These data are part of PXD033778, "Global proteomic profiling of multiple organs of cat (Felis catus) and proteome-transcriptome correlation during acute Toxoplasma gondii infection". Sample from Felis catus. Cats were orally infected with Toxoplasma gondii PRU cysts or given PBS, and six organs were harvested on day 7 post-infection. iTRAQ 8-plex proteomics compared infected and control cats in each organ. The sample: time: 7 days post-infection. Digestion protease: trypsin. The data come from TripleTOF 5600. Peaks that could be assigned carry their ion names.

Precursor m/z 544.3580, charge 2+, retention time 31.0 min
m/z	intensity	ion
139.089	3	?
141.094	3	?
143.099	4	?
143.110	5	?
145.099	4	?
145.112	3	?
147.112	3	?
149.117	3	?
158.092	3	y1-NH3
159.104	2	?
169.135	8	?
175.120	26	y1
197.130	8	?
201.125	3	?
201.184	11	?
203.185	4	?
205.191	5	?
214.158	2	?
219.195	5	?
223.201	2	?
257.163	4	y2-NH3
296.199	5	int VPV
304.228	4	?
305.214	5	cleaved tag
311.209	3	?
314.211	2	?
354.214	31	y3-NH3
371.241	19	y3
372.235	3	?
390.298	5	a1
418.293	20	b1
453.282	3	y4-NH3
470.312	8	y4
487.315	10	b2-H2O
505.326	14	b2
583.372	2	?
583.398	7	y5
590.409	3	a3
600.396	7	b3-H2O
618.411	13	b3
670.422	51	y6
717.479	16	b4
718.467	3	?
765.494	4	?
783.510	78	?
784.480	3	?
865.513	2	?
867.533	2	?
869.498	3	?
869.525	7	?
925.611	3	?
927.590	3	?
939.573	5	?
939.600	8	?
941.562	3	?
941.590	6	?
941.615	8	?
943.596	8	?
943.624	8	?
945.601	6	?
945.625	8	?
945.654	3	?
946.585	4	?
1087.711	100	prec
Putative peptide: [+304.2054]-LSIVPVR (confident)
Mods: an iTRAQ 8-plex tag on the N-terminus; Elemental formula: C43[13C]7H90N13[15N]O12; Mass error: -4.9 ppm; Intensity explained: 57%; Backbone bonds with an ion: 5 of 6; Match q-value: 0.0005; Protein: Small ribosomal subunit protein uS5 (RPS2, A0ABI7WAC1); Residues: 176-182; Observed mass: 1086.701 Da